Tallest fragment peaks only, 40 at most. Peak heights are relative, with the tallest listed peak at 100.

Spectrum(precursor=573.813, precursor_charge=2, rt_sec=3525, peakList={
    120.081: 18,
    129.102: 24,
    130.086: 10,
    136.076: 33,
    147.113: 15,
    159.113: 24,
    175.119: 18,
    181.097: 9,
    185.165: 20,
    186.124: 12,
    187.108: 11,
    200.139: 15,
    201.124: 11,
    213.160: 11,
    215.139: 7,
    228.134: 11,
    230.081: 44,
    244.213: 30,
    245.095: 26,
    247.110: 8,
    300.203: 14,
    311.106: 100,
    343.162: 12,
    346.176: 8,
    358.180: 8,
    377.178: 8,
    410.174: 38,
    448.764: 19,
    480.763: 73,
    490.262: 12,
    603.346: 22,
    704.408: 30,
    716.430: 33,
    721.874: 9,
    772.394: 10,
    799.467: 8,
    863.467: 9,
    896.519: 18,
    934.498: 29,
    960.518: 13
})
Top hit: SVPM[+15.9949]ILISDR
ID confidence: firm
PTMs: oxidation on M4; Bonds covered: 7 of 9; Organism: Entamoeba histolytica; Measured neutral mass: 1145.611 Da; Order taken from the database: S1-V2, S8-D9
Explained peaks: 159.113 is a2+, 175.119 is y1+, 187.108 is b2+, 358.180 is internal PM[+15.9949]I, 377.178 is y3+, 448.764 is y8-CH4SO++, 480.763 is y8++, 490.262 is y4+, 603.346 is y5+, 716.430 is y6+, 799.467 is y7-CH4SO+, 863.467 is y7+, 896.519 is y8-CH4SO+, 960.518 is y8+

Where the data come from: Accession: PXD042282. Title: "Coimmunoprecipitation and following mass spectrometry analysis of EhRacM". This sample is of Entamoeba histolytica HM-1:IMSS origin. The study asks which proteins bind the Rho small GTPase EhRacM, a negative regulator of macropinocytosis in Entamoeba histolytica. HA-tagged EhRacM and an empty HA vector (mock) were expressed in trophozoites, crosslinked, and immunoprecipitated with anti-HA. Three independent co-IP pairs were analysed by shotgun proteomics. Sample details: strain: HM-1:IMSS; material: trophozoites; genotype: HA-EhRacM overexpression; treatment: DSP crosslinking; medium: BIS medium; extract: anti-HA co-immunoprecipitation eluate. Protease for the digest: trypsin. Tandem mass spectra were obtained on Orbitrap Fusion Lumos.